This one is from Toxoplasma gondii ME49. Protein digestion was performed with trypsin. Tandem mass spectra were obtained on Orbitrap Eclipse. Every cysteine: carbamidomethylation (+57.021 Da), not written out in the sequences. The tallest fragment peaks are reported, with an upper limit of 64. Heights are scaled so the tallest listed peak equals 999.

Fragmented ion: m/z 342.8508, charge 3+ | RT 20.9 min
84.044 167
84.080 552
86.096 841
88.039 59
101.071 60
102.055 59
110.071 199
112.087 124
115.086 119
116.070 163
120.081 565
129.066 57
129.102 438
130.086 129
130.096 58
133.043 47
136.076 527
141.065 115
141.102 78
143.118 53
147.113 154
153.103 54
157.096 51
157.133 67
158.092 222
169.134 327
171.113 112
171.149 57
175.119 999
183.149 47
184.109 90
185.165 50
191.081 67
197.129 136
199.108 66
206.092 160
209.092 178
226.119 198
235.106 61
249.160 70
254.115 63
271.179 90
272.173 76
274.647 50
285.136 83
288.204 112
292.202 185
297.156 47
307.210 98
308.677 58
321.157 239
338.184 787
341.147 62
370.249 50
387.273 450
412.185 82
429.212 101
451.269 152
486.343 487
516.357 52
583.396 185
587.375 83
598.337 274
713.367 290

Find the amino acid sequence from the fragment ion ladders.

For precursor m/z 342.8508 and charge 3+: neutral mass 1025.531 Da.

The y ladder begins at 19.018 (water plus a proton) and is read from the C-terminus:
y1 175.119: +156.101 = R
y2 338.184: +163.065 = Y
y3 451.269: +113.085 = L/I
y4 598.337: +147.068 = F
y5 713.367: +115.030 = D
What is left from the last y ion to MH+: 313.17 = residues not identified by this step

Reading, N- to C-terminus: <313.17>DFLYR (unresolved stretches are given as masses). L stands for leucine or isoleucine, which have the same mass.

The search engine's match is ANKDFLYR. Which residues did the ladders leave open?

ANK accounts for the 313.17 gap (calc. 313.175).
The peptide's calculated mass is 1025.529 Da.

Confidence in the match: 0.99
Labelled peaks: 84.080 [imm. K-NH3] | 86.096 [imm. L/I] | 88.039 [imm. D] | 112.087 [imm. R-NH3] | 120.081 [imm. F] | 136.076 [imm. Y] | 158.092 [a2] | 175.119 [y1] | 297.156 [b3-NH3] | 321.157 [y2-NH3] | 338.184 [y2] | 412.185 [b4-NH3] | 429.212 [b4] | 451.269 [y3] | 598.337 [y4] | 713.367 [y5]